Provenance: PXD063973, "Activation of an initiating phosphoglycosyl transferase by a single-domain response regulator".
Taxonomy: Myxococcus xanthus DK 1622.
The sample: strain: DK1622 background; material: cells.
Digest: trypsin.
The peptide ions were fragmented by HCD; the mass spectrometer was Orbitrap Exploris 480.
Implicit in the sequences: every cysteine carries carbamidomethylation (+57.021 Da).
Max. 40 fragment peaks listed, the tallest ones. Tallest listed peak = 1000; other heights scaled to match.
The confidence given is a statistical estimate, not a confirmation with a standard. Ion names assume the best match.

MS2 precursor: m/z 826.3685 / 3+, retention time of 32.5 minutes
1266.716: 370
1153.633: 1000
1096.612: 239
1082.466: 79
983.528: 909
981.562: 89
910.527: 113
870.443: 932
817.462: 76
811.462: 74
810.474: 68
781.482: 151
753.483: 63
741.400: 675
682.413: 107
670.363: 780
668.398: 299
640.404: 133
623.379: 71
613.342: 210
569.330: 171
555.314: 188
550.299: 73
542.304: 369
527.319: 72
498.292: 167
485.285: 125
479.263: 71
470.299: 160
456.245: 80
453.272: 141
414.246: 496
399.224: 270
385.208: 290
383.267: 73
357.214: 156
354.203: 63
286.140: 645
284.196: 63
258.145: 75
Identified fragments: 479.263 is y4, 550.299 is y5, 1082.466 is y9, 258.145 is y2-17
Top candidate: FAMETPALQQDYDACWAGFQK (toss-up)
Precursor neutral mass: 2476.084 Da